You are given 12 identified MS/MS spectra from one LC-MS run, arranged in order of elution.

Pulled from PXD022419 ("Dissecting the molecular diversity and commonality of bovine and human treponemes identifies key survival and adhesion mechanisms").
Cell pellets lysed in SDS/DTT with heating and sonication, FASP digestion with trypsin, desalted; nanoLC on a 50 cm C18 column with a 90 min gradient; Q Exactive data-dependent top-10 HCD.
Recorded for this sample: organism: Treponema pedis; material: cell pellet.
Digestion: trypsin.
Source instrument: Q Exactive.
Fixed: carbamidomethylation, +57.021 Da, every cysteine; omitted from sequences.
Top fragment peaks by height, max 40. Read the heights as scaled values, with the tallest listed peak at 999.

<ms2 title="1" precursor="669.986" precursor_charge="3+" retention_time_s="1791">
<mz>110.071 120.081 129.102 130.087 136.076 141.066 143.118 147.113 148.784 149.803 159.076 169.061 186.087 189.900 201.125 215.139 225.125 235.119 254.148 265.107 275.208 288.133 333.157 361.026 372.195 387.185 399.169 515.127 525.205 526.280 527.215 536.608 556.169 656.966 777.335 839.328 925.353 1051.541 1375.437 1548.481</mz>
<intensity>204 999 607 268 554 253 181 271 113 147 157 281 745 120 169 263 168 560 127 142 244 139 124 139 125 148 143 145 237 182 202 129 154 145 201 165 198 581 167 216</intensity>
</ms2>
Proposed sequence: ANFTGSYTDPHINEADKK - 90%
Formula: C87H130N24O31
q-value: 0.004
Precursor neutral mass: 2006.936 Da
Residues whose order the peaks leave open: A1-N2, T4-D9, P10-D16
Ion assignments: 110.071 (immonium H), 120.081 (immonium F), 129.102 (y1-H2O+), 130.087 (y1-NH3+), 136.076 (immonium Y), 141.066 (internal-TG-H2O), 147.113 (y1+), 159.076 (internal-TG), 169.061 (b2-NH3+), 186.087 (b2+), 235.119 (internal-PH), 275.208 (y2+), 333.157 (b3+), 526.280 (y9++)

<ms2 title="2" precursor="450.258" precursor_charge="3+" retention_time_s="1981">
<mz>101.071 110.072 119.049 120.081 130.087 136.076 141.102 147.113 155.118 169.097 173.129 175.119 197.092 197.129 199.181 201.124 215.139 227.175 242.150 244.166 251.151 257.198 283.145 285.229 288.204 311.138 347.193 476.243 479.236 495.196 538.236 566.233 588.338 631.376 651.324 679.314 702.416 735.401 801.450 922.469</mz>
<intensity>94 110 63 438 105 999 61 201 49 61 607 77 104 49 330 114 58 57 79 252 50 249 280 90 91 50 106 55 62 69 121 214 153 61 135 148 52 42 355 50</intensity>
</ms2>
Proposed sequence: ILTVAENNHIPK - 90%
Formula: C60H101N17O18
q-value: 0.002
Precursor neutral mass: 1347.752 Da
Residues whose order the peaks leave open: T3-V4, A5-I10
Ion assignments: 110.072 (immonium H), 130.087 (y1-NH3+), 147.113 (y1+), 199.181 (a2+), 227.175 (b2+), 244.166 (y2+), 922.469 (y8+)

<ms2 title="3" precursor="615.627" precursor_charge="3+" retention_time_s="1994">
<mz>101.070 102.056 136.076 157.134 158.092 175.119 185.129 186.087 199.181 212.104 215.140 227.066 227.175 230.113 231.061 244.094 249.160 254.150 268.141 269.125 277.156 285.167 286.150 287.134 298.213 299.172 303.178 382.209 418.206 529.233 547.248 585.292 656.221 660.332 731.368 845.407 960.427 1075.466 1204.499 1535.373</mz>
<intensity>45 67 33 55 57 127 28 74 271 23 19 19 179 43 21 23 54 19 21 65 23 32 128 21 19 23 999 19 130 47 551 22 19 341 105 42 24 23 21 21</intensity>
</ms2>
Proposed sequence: ILANTQEDDNAIEDQR - 99%
Formula: C74H121N23O32
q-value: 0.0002
Precursor neutral mass: 1843.859 Da
Residues whose order the peaks leave open: N4-Q6
Ion assignments: 101.070 (immonium Q), 102.056 (immonium E), 157.134 (internal-LA-CO), 158.092 (y1-NH3+), 175.119 (y1+), 185.129 (internal-LA), 186.087 (internal-AN), 199.181 (a2+), 212.104 (internal-TQ-H2O), 227.175 (b2+), 230.113 (internal-TQ), 231.061 (internal-DD), 244.094 (internal-DQ), 269.125 (internal-ANT-H2O), 285.167 (y2-H2O+), 286.150 (y2-NH3+), 287.134 (internal-ANT), 298.213 (b3+), 299.172 (internal-LAN), 303.178 (y2+), 418.206 (y3+), 529.233 (y4-H2O+), 547.248 (y4+), 660.332 (y5+), 731.368 (y6+), 845.407 (y7+), 1075.466 (y9+), 1204.499 (y10+)

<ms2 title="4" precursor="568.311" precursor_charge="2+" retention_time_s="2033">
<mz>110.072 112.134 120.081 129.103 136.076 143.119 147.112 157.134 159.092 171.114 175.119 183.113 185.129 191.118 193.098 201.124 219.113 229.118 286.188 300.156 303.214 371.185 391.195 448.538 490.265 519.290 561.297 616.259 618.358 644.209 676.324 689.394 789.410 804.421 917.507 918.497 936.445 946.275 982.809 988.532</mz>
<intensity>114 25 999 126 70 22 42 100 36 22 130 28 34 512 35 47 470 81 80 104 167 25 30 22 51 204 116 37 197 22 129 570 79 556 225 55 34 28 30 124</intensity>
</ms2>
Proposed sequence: FALDAVTDRK - 99%
Formula: C50H82N14O16
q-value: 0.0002
Precursor neutral mass: 1134.607 Da
Residues whose order the peaks leave open: T7-D8
Ion assignments: 120.081 (immonium F), 129.103 (y1-H2O+), 143.119 (internal-AV-CO), 147.112 (y1+), 157.134 (internal-AL-CO), 171.114 (internal-AV), 183.113 (internal-VT-H2O), 185.129 (internal-AL), 191.118 (a2+), 201.124 (internal-VT), 219.113 (b2+), 229.118 (internal-LD), 286.188 (y2-NH3+), 300.156 (internal-ALD), 303.214 (y2+), 519.290 (y4+), 618.358 (y5+), 689.394 (y6+), 804.421 (y7+), 917.507 (y8+), 988.532 (y9+)

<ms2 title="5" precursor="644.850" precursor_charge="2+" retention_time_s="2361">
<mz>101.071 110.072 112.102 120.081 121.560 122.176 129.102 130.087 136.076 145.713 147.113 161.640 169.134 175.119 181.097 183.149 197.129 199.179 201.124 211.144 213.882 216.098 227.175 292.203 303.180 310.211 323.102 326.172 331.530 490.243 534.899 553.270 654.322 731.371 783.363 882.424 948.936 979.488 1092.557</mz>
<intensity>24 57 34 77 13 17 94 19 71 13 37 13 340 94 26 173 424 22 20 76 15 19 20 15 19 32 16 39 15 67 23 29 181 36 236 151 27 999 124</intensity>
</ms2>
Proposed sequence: VPLPVETYSQR - 99%
Formula: C58H93N15O18
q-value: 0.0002
Precursor neutral mass: 1287.685 Da
Residues whose order the peaks leave open: V1-P2, Y8-S9
Ion assignments: 101.071 (immonium Q), 136.076 (immonium Y), 169.134 (a2+), 175.119 (y1+), 183.149 (internal-PL-CO), 197.129 (b2+), 211.144 (internal-PL), 216.098 (internal-SQ), 292.203 (b3-H2O+), 303.180 (y2+), 310.211 (b3+), 326.172 (internal-PVE), 490.243 (y8++), 553.270 (y4+), 654.322 (y5+), 783.363 (y6+), 882.424 (y7+), 979.488 (y8+), 1092.557 (y9+)

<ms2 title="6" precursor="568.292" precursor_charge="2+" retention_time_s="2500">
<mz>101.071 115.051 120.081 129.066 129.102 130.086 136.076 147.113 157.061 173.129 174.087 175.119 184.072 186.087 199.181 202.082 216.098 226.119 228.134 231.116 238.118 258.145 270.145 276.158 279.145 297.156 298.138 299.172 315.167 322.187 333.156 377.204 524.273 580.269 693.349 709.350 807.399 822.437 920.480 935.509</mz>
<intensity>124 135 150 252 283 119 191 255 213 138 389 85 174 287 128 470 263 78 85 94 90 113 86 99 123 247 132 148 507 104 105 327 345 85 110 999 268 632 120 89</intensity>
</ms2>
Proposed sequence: TNLNIEEFR - 90%
Formula: C49H78N14O17
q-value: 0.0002
Precursor neutral mass: 1134.569 Da
Residues whose order the peaks leave open: T1-N2
Ion assignments: 120.081 (immonium F), 175.119 (y1+), 216.098 (b2+), 322.187 (y2+), 580.269 (y4+), 693.349 (y5+), 807.399 (y6+), 920.480 (y7+)
Looks chimeric with: NSLIGQFTEK (2+), giving 147.113 (y1+), 202.082 (b2+), 315.167 (b3+), 377.204 (y3+), 524.273 (y4+), 709.350 (y6+), 822.437 (y7+)

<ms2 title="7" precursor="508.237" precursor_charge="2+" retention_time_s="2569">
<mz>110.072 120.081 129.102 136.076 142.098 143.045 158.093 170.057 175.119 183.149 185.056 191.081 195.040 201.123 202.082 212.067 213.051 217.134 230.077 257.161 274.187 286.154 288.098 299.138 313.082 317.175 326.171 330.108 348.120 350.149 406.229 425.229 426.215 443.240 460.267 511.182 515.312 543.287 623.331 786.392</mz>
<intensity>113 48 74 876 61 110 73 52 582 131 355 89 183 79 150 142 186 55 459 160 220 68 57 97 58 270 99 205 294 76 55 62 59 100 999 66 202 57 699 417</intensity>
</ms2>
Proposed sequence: DNYYWVR - 99%
Formula: C48H62N12O13
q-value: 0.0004
Precursor neutral mass: 1014.459 Da
Residues whose order the peaks leave open: D1-N2
Ion assignments: 136.076 (immonium Y), 158.093 (y1-NH3+), 175.119 (y1+), 202.082 (a2+), 212.067 (b2-H2O+), 213.051 (b2-NH3+), 230.077 (b2+), 257.161 (y2-NH3+), 274.187 (y2+), 286.154 (internal-WV), 350.149 (internal-YW), 443.240 (y3-NH3+), 460.267 (y3+), 623.331 (y4+), 786.392 (y5+)

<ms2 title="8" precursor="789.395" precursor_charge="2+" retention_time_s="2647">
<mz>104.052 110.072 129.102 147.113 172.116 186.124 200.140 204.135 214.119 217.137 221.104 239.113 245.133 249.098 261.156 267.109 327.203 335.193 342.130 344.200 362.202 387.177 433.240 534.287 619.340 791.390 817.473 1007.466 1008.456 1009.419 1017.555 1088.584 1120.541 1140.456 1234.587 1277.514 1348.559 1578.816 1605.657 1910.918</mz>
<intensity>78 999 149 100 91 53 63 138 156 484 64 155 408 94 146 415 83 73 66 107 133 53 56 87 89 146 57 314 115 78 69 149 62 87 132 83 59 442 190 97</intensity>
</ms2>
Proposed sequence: MLVNISEGDGNLTSK - 99%
Formula: C65H112N18O25S
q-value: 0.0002
Precursor neutral mass: 1576.775 Da
Residues whose order the peaks leave open: M1-L2, S6-E7, G8-D9, G10-L12, T13-S14
Ion assignments: 104.052 (immonium M), 129.102 (y1-H2O+), 147.113 (y1+), 217.137 (a2+), 245.133 (b2+), 327.203 (internal-LVN), 335.193 (y3+), 344.200 (b3+), 619.340 (y6+), 791.390 (y8+), 1007.466 (y10+), 1120.541 (y11+), 1234.587 (y12+)
Looks chimeric with: HETSPEDVGGMHAAEGILTATGGK (3+), giving 204.135 (y2+), 261.156 (y3+), 267.109 (b2+), 362.202 (y4+), 433.240 (y5+), 534.287 (y6+), 817.473 (y9+), 1009.419 (b10+), 1017.555 (y11+), 1140.456 (b11+), 1277.514 (b12+), 1348.559 (b13+), 1605.657 (b16+), 1910.918 (y20+)

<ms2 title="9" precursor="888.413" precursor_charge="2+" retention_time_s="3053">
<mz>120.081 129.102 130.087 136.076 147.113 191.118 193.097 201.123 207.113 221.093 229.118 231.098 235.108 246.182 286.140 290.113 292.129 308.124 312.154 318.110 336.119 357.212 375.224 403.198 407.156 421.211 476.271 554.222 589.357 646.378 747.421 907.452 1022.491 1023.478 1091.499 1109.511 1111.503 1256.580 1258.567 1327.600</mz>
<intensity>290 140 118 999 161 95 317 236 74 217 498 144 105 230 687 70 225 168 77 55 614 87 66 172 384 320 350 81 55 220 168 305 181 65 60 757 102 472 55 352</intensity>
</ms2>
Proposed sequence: IDGYAFSDCTGLTEVK - 99%
Formula: C77H118N18O28S
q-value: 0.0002
Precursor neutral mass: 1774.811 Da
Residues whose order the peaks leave open: I1-D2
Ion assignments: 120.081 (immonium F), 129.102 (y1-H2O+), 130.087 (y1-NH3+), 136.076 (immonium Y), 147.113 (y1+), 193.097 (internal-GY-CO), 201.123 (a2+), 207.113 (internal-YA-CO), 221.093 (internal-GY), 229.118 (b2+), 231.098 (internal-TE), 235.108 (internal-YA), 246.182 (y2+), 286.140 (b3+), 292.129 (internal-GYA), 336.119 (internal-DGY), 357.212 (y3-H2O+), 375.224 (y3+), 407.156 (internal-DGYA), 476.271 (y4+), 589.357 (y5+), 646.378 (y6+), 747.421 (y7+), 907.452 (y8+), 1022.491 (y9+), 1091.499 (y10-H2O+), 1109.511 (y10+), 1256.580 (y11+), 1327.600 (y12+)

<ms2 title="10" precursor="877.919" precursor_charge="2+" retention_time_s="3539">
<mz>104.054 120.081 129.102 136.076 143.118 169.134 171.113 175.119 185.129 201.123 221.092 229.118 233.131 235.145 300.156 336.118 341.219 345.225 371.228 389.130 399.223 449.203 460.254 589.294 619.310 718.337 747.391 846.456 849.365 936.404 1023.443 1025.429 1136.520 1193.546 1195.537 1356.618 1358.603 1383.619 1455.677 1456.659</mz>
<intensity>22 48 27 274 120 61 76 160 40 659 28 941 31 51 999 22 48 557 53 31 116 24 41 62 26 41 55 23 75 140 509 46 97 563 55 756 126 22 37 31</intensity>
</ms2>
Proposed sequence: DIAVYGISSMEEDGIR - 99%
Formula: C74H119N19O28S
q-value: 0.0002
Precursor neutral mass: 1753.823 Da
Residues whose order the peaks leave open: D1-I2, S9-M10, G14-I15
Ion assignments: 104.054 (immonium M), 136.076 (immonium Y), 143.118 (internal-AV-CO), 171.113 (internal-AV), 175.119 (y1+), 185.129 (internal-IA), 201.123 (a2+), 221.092 (internal-YG), 229.118 (b2+), 300.156 (b3+), 345.225 (y3+), 371.228 (a4+), 399.223 (b4+), 460.254 (y4+), 589.294 (y5+), 619.310 (b6+), 718.337 (y6+), 936.404 (y8+), 1023.443 (y9+), 1136.520 (y10+), 1193.546 (y11+), 1356.618 (y12+), 1455.677 (y13+)

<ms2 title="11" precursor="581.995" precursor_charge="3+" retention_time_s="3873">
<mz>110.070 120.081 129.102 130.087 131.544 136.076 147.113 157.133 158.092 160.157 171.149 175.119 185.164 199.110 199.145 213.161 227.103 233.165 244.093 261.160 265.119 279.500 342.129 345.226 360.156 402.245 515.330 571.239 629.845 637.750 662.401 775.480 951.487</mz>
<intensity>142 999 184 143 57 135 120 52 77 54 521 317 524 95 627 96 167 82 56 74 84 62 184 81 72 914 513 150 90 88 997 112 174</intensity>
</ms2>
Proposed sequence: VVLPEDGATSIFIGIGR - 90%
Formula: C79H130N20O24
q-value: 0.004
Precursor neutral mass: 1742.963 Da
Residues whose order the peaks leave open: L3-S10, I15-G16
Ion assignments: 120.081 (immonium F), 158.092 (y1-NH3+), 171.149 (a2+), 175.119 (y1+), 185.164 (internal-VL-CO), 199.110 (internal-PE-CO), 199.145 (b2+), 213.161 (internal-VL), 227.103 (internal-PE), 233.165 (internal-IF-CO), 244.093 (internal-DGA), 261.160 (internal-IF), 342.129 (internal-PED), 345.226 (y3+), 402.245 (y4+), 515.330 (y5+), 571.239 (internal-PEDGAT), 662.401 (y6+), 775.480 (y7+), 951.487 (b10-H2O+)

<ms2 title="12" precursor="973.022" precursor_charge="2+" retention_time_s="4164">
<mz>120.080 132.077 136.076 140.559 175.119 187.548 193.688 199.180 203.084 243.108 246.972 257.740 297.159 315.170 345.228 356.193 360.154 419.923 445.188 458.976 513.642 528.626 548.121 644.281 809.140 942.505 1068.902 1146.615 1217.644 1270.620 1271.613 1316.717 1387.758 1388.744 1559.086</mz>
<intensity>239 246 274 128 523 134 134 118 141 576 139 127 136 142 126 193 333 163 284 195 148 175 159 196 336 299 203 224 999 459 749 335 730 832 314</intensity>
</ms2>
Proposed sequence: MANQIAVAANLFGAVEAVR - 90%
Formula: C85H141N25O25S
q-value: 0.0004
Precursor neutral mass: 1944.029 Da
Residues whose order the peaks leave open: M1-A2, N3-Q4, A9-E16, A17-V18
Ion assignments: 120.080 (immonium F), 175.119 (y1+), 203.084 (b2+), 345.228 (y3+), 356.193 (internal-NQI), 445.188 (b4+), 1146.615 (y11+), 1217.644 (y12+), 1316.717 (y13+), 1387.758 (y14+)